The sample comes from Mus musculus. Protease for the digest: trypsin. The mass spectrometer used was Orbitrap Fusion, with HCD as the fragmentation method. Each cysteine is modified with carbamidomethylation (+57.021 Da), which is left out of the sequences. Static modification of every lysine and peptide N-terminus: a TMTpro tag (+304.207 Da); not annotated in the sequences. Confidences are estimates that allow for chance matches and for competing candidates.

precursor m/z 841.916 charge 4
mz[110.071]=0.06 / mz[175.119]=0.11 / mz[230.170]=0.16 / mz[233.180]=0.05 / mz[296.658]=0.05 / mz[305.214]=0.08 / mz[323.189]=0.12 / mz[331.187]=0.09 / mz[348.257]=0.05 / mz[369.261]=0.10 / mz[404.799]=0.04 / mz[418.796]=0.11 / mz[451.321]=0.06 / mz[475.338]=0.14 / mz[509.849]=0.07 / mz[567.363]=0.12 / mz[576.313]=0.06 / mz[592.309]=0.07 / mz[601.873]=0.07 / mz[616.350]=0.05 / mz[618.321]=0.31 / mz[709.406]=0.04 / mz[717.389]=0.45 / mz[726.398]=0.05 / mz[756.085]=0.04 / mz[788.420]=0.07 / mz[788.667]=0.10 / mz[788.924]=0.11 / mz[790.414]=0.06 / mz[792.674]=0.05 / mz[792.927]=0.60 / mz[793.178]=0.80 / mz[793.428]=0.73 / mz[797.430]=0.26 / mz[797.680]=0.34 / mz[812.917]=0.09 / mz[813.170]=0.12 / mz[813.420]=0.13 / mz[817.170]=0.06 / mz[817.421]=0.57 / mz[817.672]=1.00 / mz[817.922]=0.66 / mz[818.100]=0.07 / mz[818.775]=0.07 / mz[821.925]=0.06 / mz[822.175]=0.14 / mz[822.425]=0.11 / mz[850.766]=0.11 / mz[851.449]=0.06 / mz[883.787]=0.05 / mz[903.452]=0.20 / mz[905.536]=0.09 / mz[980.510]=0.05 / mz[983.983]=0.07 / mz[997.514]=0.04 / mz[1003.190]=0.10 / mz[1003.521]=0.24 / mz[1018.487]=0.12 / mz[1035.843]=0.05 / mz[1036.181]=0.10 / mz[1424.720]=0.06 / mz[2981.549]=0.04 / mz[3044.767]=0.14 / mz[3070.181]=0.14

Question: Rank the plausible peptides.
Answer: KVLS[Phospho]DS[Phospho]EEEEKDADVPGTSTR 0.99

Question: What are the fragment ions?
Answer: y1 175.119 | cleaved tag 305.214 | b1++ 369.261 | b2++ 418.796 | b3++ 475.338 | b4-H3PO4++ 509.849 | b5-H3PO4++ 567.363 | b5++ 616.350 | y6 618.321 | y7 717.389 | y12++ 790.414 | prec-H3PO4++++ 817.421 | prec-H3PO4++++ iso1 817.672 | prec-H3PO4++++ iso2 817.922 | y9 903.452 | y15++ 983.983 | y10 1018.487

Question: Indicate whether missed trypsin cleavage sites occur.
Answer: 2, namely after K1 and K11.

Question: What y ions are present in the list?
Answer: y1, y6, y7, y9, y10, y12 and y15.

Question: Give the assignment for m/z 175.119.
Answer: m/z 175.119 is assigned as y1, that is, the last residue (R), charge 1+.

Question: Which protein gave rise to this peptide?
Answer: PH-interacting protein (Phip, Q8VDD9), residues 1278 to 1298.